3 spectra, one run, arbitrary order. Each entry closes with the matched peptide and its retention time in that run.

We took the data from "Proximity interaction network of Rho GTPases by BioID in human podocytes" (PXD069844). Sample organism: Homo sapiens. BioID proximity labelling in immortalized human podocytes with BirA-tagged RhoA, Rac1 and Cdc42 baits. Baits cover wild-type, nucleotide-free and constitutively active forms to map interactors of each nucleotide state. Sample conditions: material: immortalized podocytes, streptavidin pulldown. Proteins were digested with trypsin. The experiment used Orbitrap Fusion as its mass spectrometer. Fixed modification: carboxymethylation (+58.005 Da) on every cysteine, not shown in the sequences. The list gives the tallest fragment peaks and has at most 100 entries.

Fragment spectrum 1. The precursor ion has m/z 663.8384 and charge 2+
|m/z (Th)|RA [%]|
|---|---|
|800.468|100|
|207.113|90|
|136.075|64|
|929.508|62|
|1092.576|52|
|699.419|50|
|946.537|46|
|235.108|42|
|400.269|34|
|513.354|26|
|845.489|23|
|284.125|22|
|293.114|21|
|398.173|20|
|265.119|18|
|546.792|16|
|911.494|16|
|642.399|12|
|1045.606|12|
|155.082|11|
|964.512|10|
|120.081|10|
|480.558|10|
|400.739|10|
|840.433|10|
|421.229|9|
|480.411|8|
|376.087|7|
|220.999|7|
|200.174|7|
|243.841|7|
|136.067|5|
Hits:
#1 SFYETGEIPRK [99%]
Fragment matches: 800.47: y7; 207.11: a2; 136.08: imm. Y; 929.51: y8; 1092.58: y9; 699.42: y6; 235.11: b2; 400.27: y3; 513.35: y4; 293.11: int YE; 398.17: b3; 265.12: int YE-CO; 546.79: y9^2+; 911.49: y8-H2O; 642.40: y5; 120.08: imm. F; 400.74: y7^2+
Recorded at 76.0 min

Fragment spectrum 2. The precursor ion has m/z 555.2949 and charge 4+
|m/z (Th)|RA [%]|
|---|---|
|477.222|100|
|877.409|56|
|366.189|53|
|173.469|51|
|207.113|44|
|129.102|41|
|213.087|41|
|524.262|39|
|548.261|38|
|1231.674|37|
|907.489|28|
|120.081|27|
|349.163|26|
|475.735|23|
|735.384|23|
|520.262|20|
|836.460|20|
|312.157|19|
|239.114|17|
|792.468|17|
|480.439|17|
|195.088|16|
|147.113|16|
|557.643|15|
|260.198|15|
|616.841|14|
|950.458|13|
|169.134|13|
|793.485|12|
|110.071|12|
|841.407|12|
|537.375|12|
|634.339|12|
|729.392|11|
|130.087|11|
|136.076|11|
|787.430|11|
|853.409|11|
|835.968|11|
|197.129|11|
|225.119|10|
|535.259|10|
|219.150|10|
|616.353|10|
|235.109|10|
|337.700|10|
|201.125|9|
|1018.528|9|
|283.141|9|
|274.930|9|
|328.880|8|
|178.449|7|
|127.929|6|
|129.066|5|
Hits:
#1 HGPGQAPDVKPVQN(deam)GSQLFIK [98%]
Fragment matches: 477.22: b5; 129.10: y1-H2O; 213.09: int PD; 524.26: b16^3+; 548.26: b6; 1231.67: y11; 907.49: y8; 120.08: imm. F; 349.16: b4; 520.26: a6; 312.16: int PDV; 239.11: b5^2+; 792.47: y7; 195.09: b2; 147.11: y1; 557.64: y15^3+; 260.20: y2; 169.13: int PV-CO; 110.07: imm. H; 841.41: b9-H2O; 130.09: y1-NH3; 787.43: y14^2+; 835.97: y15^2+; 197.13: int PV; 1018.53: y9-NH3; 283.14: int PGQ
Recorded at 79.2 min

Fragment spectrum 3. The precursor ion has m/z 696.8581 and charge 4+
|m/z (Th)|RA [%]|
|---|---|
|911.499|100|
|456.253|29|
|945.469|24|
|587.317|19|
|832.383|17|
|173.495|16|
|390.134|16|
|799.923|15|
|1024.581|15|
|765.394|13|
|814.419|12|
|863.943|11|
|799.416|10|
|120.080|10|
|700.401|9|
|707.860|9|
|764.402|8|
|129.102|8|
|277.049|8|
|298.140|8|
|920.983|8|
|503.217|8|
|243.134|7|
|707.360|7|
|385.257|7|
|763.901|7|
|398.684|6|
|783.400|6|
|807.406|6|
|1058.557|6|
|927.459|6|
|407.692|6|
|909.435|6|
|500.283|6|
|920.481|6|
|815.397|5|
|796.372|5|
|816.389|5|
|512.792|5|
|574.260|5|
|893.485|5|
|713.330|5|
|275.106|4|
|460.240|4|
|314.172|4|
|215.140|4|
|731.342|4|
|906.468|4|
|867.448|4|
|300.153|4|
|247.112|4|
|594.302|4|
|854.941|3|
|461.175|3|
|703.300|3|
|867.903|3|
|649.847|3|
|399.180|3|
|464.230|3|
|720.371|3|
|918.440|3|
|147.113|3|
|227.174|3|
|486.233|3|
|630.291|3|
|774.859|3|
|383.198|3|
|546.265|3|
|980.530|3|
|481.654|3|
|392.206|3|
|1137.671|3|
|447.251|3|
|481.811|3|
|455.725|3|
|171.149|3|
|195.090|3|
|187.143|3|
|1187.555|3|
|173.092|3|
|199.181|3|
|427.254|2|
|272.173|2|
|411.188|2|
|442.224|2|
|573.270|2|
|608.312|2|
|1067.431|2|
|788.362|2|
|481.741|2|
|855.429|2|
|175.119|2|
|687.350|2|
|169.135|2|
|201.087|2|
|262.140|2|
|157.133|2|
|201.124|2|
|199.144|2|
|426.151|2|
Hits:
#1 KDGNASGTTLLEALDCILPPTRPTDK [99%]
Fragment matches: 911.50: y8; 456.25: y8^2+; 945.47: b10; 832.38: b9; 390.13: int LDC; 799.92: y14^2+ isotope; 1024.58: y9; 863.94: y15^2+; 799.42: y14^2+; 707.86: y12^2+ isotope; 764.40: y13^2+ isotope; 129.10: y1-H2O; 277.05: int DC; 920.98: y16^2+ isotope; 503.22: int LDCI; 243.13: int LE; 707.36: y12^2+; 763.90: y13^2+; 1058.56: b11; 927.46: b10-H2O; 407.69: b9-H2O^2+; 920.48: y16^2+; 512.79: y9^2+; 893.49: y8-H2O; 713.33: b8-H2O; 275.11: int CI; 460.24: y4; 314.17: int LEA; 215.14: int TL; 731.34: b8; 247.11: int CI-CO; 594.30: b12^2+; 854.94: y15-H2O^2+; 461.18: int ALDC; 649.85: y11^2+; 464.23: b10-H2O^2+; 147.11: y1; 486.23: b5; 630.29: b7; 1137.67: y10; 447.25: y8-H2O^2+; 187.14: int TL-CO; 173.09: y3-H2O^2+; 427.25: int LLEA; 442.22: y4-H2O; 573.27: b6; 855.43: y15-NH3^2+; 201.09: int EA; 262.14: y2
Recorded at 129.9 min